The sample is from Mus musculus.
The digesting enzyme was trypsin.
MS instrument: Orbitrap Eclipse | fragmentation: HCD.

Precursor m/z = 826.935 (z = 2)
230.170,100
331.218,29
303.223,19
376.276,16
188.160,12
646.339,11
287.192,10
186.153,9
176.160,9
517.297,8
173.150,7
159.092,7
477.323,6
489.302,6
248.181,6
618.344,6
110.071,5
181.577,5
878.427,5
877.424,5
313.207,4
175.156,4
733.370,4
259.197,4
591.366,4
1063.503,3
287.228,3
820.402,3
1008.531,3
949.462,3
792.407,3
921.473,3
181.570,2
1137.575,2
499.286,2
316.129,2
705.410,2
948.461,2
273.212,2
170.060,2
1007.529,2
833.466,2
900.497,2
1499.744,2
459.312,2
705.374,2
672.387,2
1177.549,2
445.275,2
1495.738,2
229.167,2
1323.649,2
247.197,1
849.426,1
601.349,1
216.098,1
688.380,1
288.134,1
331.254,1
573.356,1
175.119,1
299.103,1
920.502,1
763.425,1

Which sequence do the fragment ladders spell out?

Since the precursor at m/z 826.935 has charge 2+, its neutral mass is 1651.855 Da.

Beginning at water plus a proton (19.018), read the y ions from the C-terminus:
y1 376.276: +357.258 = K(+229.16)
y2 477.323: +101.047 = T
y3 591.366: +114.043 = N
y4 705.410: +114.044 = N
y? 833.466: +128.056 = possibly Q, or A + G
y? 920.502: +87.036 = S
y? 1007.529: +87.027 = S
Beyond the last y ion, up to the whole peptide (MH+): 645.33 = a gap of unknown composition

The b series goes from the N-terminus, and its starting value is a proton (1.007):
b1 331.218: +330.211 = T with the terminal +229.16
b2 517.297: +186.079 = W
b3 646.339: +129.042 = E
b4 733.370: +87.031 = S
b5 820.402: +87.032 = S
b6 877.424: +57.022 = G
b7 948.461: +71.037 = A

Spectrum assigned to (+229.16)-TWESSGANNTK(+229.16) (calc. 1651.857 Da).

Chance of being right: 99%
Annotation: y1 = 376.276, y2 = 477.323, y3 = 591.366, y4 = 705.410, y6 = 833.466, y7 = 920.502, y8 = 1007.529, b1 = 331.218, b2 = 517.297, b3 = 646.339, b4 = 733.370, b5 = 820.402, b6 = 877.424, b7 = 948.461, y2-H2O = 459.312, y3-H2O = 573.356, y4-NH3 = 688.380, b2-H2O = 499.286, a1 = 303.223, a2 = 489.302, a3 = 618.344, a4 = 705.374, a5 = 792.407, a6 = 849.426, SGA internal = 216.098, immonium W = 159.092, whole tag = 230.170, b6 iso1 = 878.427